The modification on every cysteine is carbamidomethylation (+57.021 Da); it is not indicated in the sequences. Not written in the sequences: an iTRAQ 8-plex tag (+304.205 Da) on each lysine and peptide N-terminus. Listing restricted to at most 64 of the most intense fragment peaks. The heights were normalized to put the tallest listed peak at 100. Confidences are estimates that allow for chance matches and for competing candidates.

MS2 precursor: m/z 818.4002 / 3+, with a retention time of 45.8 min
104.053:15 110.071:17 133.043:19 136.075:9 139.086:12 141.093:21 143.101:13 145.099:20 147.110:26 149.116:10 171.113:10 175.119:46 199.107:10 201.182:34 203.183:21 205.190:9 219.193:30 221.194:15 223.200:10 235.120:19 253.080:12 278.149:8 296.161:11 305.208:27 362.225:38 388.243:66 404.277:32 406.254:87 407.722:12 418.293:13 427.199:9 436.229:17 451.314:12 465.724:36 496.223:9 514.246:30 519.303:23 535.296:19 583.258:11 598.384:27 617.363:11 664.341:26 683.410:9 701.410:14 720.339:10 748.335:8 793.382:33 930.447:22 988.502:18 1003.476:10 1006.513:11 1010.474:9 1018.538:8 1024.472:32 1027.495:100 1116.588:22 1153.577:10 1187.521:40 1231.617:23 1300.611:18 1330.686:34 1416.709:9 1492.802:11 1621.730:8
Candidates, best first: {"TPPTMSSFLCPHEEVFNR": 0.99}
Mods: only the fixed ones
Error: -1.4 ppm
Matched intensity: 52%
Measured neutral mass: 2452.179 Da
Cleavage: one end was not made by the enzyme
Assigned peaks: y1 = 175.119, y3 = 436.229, y4 = 535.296, y5 = 664.341, y6 = 793.382, y7 = 930.447, y7 2+ = 465.724, y8 = 1027.495, y8 2+ = 514.246, y9 = 1187.521, y10 = 1300.611, y13 = 1621.730, y17 2+ = 1024.472, b1 = 406.254, b4 = 701.410, b7 = 1006.513, b8 = 1153.577, y8-NH3 = 1010.474, b4-H2O = 683.410, b7-H2O = 988.502, internal PT-CO = 171.113, internal PT = 199.107, internal PH = 235.120, internal PPT-H2O = 278.149, internal PPT = 296.161, internal PPTM = 427.199, imm(M) = 104.053, imm(H) = 110.071, imm(C(cam)) = 133.043

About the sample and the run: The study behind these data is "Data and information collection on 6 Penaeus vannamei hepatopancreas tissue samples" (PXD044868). Source organism: Penaeus vannamei. Experimental condition: material: hepatopancreas; treatment: white spot syndrome virus infection; time: 12 h post infection. The digesting enzyme was trypsin. These spectra were measured on Q Exactive HF.